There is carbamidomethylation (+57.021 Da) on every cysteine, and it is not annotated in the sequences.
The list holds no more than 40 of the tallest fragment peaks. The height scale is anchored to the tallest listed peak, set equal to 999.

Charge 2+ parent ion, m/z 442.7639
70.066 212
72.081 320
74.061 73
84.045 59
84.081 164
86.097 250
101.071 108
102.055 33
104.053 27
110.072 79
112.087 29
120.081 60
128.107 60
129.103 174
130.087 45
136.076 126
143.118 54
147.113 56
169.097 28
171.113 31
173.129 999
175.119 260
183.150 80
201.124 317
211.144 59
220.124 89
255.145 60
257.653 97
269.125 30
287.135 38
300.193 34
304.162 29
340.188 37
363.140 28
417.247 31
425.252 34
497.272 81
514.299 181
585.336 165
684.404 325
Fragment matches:
175.119,y1
304.162,y2
417.247,y3
514.299,y4
257.653,y4 2+
585.336,y5
684.404,y6
201.124,b2
300.193,b3
287.135,y2-NH3
497.272,y4-NH3
74.061,a1
173.129,a2
143.118,internal-VA-CO
169.097,internal-AP
171.113,internal-VA
183.150,internal-PI-CO
211.144,internal-PI
340.188,internal-PIE
70.066,P immonium
72.081,V immonium
84.045,E-H2O immonium
86.097,L/I immonium
102.055,E immonium
112.087,R-NH3 immonium
Top candidate: TVVAPIER (99%)
Modifications: none | Elemental formula: C39H69N11O12 | Theoretical neutral mass: 883.5127 Da | Share of listed intensity explained: 77% | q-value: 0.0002 | Order not shown by the fragments: T1-V2

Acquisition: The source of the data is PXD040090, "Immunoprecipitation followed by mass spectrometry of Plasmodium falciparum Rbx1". Sample from Plasmodium falciparum 3D7. Sample details: genotype: episomal PfRbx1-myc expression; treatment: Myc-Trap immunoprecipitation; extract: anti-Myc immunoprecipitate eluate. Cleaved with trypsin. Acquired on Q Exactive HF with HCD.